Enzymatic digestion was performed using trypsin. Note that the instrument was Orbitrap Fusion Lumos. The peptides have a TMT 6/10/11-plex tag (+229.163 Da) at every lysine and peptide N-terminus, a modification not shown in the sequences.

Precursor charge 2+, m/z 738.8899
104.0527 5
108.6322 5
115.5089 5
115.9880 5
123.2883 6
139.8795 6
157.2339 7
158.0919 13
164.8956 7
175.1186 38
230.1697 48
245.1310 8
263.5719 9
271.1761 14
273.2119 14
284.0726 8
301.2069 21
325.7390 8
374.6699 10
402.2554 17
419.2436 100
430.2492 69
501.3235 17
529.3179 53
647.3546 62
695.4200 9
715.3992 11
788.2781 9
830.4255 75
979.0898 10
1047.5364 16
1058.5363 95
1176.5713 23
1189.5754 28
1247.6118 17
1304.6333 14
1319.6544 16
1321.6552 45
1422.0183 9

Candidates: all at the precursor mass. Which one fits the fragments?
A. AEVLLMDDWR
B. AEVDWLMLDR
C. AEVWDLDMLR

Answer: C
b and y ions matched in the spectrum: 6 for A, 8 for B and 12 for C.

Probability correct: 99%
Fragment assignments: 104.05 -> Imm-M, 158.09 -> y1-NH3+, 175.12 -> y1+, 230.17 -> intact tag, 245.13 -> int(ML), 271.18 -> y2-NH3+, 273.21 -> a1+, 301.21 -> b1+, 402.26 -> a2+, 419.24 -> y3+, 430.25 -> b2+, 501.32 -> a3+, 529.32 -> b3+, 647.35 -> y5+, 715.40 -> b4+, 830.43 -> b5+, 1047.54 -> y8+, 1058.54 -> b7+, 1176.57 -> y9+, 1189.58 -> b8+